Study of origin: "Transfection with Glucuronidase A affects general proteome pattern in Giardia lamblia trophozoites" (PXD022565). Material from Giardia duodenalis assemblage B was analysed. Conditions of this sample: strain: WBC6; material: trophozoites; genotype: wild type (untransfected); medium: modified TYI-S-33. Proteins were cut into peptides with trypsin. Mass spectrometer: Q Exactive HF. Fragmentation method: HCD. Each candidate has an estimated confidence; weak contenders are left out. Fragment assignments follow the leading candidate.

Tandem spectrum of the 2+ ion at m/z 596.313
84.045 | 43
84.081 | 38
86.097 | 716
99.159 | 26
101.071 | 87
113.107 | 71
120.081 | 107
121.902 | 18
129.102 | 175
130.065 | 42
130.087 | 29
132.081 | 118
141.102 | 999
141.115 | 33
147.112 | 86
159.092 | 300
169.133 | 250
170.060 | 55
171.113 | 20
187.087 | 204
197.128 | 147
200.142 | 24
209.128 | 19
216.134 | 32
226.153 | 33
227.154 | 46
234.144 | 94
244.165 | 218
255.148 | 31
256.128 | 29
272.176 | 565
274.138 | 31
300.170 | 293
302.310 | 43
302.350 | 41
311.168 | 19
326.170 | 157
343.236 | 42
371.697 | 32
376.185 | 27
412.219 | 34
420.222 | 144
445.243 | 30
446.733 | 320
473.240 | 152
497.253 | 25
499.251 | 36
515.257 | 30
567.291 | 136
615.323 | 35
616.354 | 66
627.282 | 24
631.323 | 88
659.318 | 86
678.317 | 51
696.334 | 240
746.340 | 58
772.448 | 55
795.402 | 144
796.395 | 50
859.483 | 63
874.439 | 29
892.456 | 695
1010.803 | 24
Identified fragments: 147.112 = y1 +K, 234.144 = y2 +S, 420.222 = y3 +W, 567.291 = y4 +F, 696.334 = y5 +E, 795.402 = y6 +V, 892.456 = y7 +P, 446.733 = y7++, 300.170 = b2 +IW, 129.102 = y1-H2O, 130.087 = y1-NH3, 216.134 = y2-H2O, 678.317 = y5-H2O, 874.439 = y7-H2O, 272.176 = a2, 169.133 = int(PV-CO), 197.128 = int(PV), 326.170 = int(PVE), 376.185 = int(VEF), 473.240 = int(PVEF), 659.318 = int(PVEFW), 84.045 = imm E-H2O, 84.081 = imm K-NH3, 86.097 = imm L/I, 120.081 = imm F, 159.092 = imm W
Match: IWPVEFWSK
Confidence: very high
Next best: none close
Monoisotopic mass: 1190.6124 Da
Intensity explained: 64%
Bonds covered: 7 of 8
Measured neutral mass: 1190.611 Da
Order taken from the database: I1-W2